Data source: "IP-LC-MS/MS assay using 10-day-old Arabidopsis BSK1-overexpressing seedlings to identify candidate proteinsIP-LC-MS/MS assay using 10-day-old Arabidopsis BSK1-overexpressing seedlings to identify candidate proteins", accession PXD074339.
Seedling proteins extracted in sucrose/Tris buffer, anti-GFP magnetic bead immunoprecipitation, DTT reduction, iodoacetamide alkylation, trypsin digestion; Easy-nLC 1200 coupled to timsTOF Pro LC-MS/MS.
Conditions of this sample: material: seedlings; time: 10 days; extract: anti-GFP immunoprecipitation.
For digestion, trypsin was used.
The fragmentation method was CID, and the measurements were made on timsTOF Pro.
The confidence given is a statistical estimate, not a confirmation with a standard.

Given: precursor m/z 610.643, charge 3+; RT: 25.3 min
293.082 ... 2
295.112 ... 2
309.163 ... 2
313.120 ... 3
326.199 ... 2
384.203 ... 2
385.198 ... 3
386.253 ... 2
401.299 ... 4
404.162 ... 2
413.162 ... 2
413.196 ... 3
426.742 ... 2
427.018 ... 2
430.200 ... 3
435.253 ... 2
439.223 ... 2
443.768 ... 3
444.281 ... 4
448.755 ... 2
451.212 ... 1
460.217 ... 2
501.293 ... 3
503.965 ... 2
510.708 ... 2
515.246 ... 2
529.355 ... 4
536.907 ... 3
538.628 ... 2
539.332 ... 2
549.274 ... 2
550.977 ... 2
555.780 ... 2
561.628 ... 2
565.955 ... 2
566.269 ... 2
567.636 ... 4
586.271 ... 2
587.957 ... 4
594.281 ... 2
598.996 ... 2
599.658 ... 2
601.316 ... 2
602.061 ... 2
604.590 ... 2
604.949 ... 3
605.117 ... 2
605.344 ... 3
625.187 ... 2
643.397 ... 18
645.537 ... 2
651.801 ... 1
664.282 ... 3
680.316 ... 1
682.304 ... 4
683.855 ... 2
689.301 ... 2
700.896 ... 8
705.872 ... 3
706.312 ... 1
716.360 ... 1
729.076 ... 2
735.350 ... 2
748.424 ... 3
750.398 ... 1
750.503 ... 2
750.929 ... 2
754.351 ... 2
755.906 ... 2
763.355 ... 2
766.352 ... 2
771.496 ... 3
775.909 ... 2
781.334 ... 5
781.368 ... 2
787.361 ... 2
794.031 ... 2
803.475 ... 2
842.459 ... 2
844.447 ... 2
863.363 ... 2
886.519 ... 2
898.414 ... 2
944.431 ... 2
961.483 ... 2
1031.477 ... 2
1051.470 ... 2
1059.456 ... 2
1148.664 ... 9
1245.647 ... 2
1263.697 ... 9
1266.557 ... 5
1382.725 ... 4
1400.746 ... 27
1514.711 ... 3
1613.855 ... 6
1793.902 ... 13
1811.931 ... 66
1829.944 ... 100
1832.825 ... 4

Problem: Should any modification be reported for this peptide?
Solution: No, nothing to report.

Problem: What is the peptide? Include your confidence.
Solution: ESNVHDVYDKNQILR (99%)

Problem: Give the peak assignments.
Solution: 313.120 b3-18, 386.253 y6^2, 401.299 y3, 430.200 b4, 435.253 y7-17^2, 443.768 y7^2, 529.355 y4, 538.628 y13^3, 567.636 y14^3, 594.281 b10^2, 643.397 y5, 664.282 b6-18, 763.355 b13-17^2, 771.496 y6, 781.368 b7, 886.519 y7, 944.431 b8, 1059.456 b9, 1148.664 y9, 1263.697 y10, 1382.725 y11-18, 1400.746 y11, 1613.855 y13, 1829.944 prec